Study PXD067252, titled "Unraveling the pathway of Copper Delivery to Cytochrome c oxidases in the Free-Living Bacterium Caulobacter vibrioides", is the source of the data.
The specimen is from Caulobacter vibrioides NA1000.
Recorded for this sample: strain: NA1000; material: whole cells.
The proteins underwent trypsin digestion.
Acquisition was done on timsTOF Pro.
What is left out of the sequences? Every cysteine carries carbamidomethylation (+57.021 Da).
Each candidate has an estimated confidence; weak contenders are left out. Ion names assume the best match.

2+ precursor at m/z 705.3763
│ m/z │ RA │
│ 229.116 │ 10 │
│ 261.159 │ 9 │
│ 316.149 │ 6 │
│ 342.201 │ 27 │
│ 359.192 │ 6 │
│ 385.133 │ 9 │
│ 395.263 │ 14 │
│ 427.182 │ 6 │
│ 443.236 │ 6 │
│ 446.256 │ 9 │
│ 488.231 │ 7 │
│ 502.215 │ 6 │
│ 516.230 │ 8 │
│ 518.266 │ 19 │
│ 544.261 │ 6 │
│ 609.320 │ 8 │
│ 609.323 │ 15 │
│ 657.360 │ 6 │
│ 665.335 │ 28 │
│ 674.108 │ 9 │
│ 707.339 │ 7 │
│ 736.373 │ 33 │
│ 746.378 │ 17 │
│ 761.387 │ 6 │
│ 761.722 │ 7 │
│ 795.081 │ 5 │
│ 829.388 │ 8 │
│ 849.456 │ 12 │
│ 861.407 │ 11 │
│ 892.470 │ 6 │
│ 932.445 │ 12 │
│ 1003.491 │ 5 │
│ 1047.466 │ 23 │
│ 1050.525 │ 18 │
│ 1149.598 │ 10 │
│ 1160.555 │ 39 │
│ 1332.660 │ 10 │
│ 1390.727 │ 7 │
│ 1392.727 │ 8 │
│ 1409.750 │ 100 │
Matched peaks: y6 (518.266); y7 +F (665.335); y8 +A (736.373); y9 +L (849.456); y11 +SN (1050.525); y12 +V (1149.598); b2 +LF (261.159); y5-H2O (443.236); b6-NH3 (657.360); precursor (1409.750)
ID: LFVSNLAFGGATGR
Conf.: strong
Formula: C64H100N18O18
Precursor mass error: -5.8 ppm
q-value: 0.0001
Protein match: TonB-dependent receptor (CCNA_03574, A0A0H3CDQ6)
Residues whose order the peaks leave open: L1-F2, S4-N5, G9-R14
Probably mixed in: IDLVESEGILDADHYGLEK (3+, m/z 706.02): b2 (229.116); b3 (342.201); y4 (446.256); y5 (609.323); y6 (746.378); y7 (861.407); y8 (932.445); y9 (1047.466); y10 (1160.555)